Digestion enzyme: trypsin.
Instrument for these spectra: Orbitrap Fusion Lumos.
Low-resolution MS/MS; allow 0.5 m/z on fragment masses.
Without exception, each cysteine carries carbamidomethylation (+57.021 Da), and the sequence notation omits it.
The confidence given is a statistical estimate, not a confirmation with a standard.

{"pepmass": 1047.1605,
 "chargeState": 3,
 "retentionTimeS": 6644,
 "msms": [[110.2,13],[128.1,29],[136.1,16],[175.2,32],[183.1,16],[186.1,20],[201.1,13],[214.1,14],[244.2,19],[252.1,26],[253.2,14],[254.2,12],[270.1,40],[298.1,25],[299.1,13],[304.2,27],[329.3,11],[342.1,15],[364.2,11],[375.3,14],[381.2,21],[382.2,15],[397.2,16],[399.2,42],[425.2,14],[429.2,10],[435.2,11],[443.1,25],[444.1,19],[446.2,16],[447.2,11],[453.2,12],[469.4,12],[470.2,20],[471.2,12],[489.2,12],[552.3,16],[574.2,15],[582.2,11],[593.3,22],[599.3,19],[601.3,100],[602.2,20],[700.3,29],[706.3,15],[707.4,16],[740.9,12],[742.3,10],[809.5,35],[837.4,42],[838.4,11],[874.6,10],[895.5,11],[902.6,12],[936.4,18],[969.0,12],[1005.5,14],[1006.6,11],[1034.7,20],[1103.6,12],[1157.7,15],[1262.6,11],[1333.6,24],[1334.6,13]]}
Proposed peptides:
  (ac)-LNEAEQVMDMFGDHFGLNIVHVPAEER (prob. 0.75)
  another sequence or form (prob. 0.25)
Labelled peaks: 110.2 is imm(H), 128.1 is a1, 175.2 is y1, 252.1 is b2-H2O, 270.1 is b2, 304.2 is y2, 381.2 is b3-H2O, 399.2 is b3, 453.2 is b4-NH3, 470.2 is b4, 582.2 is b5-NH3 or y10^2, 599.3 is b5, 601.3 is y5, 602.2 is y5+i, 700.3 is y6, 740.9 is y13^2, 809.5 is y14^2, 837.4 is y7, 838.4 is y7+i, 936.4 is y8, 969.0 is y17^2, 1034.7 is y18^2, 1157.7 is y20^2, 1333.6 is y12 or b11-NH3